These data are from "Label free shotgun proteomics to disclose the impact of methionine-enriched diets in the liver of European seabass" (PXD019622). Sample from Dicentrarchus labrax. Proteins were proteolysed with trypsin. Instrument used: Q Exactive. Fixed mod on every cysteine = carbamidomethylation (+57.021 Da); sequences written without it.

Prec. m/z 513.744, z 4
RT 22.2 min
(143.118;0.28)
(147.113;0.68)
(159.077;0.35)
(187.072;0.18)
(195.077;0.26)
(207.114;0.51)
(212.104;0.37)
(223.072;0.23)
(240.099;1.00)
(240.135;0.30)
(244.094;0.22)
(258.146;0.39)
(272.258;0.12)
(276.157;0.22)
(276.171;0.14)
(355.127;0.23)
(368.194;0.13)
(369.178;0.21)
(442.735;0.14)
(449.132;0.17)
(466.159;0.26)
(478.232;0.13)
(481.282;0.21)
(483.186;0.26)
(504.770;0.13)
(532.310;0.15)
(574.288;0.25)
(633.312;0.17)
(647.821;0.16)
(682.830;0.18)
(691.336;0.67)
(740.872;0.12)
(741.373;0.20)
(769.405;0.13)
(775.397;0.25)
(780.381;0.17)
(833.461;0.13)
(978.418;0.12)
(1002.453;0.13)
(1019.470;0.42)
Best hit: EQQDAVSFKDENEQKEK
Confidence: 99%
PTMs: none | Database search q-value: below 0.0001 | Observed mass: 2050.947 Da | Order not fixed by the main ion series: E1-A5, D10-E11, N12-E13, Q14-K15
Explained peaks:
- 147.113: y1
- 159.077: internal DA-CO
- 187.072: internal DA
- 240.099: b2-H2O
- 244.094: internal QD
- 258.146: y2-H2O
- 276.157: y2
- 276.171: internal FK
- 478.232: internal SFKD
- 483.186: b4-H2O
- 532.310: y4
- 574.288: y9++
- 647.821: y10++
- 682.830: y11-NH3++
- 691.336: y11++
- 740.872: y12++
- 741.373: y12++ isotope
- 775.397: y6
- 1002.453: y8-NH3
- 1019.470: y8